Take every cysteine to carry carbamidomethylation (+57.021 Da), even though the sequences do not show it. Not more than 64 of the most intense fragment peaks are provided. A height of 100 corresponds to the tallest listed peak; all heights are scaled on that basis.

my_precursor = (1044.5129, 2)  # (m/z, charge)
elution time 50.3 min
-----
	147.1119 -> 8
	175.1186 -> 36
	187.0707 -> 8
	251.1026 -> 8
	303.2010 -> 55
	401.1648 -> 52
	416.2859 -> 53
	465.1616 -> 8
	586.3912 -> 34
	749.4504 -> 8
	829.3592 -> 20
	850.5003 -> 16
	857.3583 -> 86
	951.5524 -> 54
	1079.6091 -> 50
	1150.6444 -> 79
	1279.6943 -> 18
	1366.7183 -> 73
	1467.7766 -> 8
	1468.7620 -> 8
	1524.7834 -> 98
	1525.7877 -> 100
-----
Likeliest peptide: ADVDYGTSEAQTTYGIIGVK (confidence 0.99)
Molecular formula: C91H142N22O34
Mass error: +2.6 ppm
Stretches of unproven order: A1-D2, V3-D4, G15-I16, G18-V19
Annotation:
-----
	147.1119 -> 8 (y(1))
	175.1186 -> 36 (n/a)
	187.0707 -> 8 (b(2))
	251.1026 -> 8 (n/a)
	303.2010 -> 55 (y(3))
	401.1648 -> 52 (b(4))
	416.2859 -> 53 (y(4))
	465.1616 -> 8 (n/a)
	586.3912 -> 34 (y(6))
	749.4504 -> 8 (y(7))
	829.3592 -> 20 (n/a)
	850.5003 -> 16 (y(8))
	857.3583 -> 86 (n/a)
	951.5524 -> 54 (y(9))
	1079.6091 -> 50 (y(10))
	1150.6444 -> 79 (y(11))
	1279.6943 -> 18 (y(12))
	1366.7183 -> 73 (y(13))
	1467.7766 -> 8 (y(14))
	1468.7620 -> 8 (n/a)
	1524.7834 -> 98 (y(15))
	1525.7877 -> 100 (y(15) isotope)
-----

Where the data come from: Protease for the digest: trypsin. Spectra from Q Exactive HF.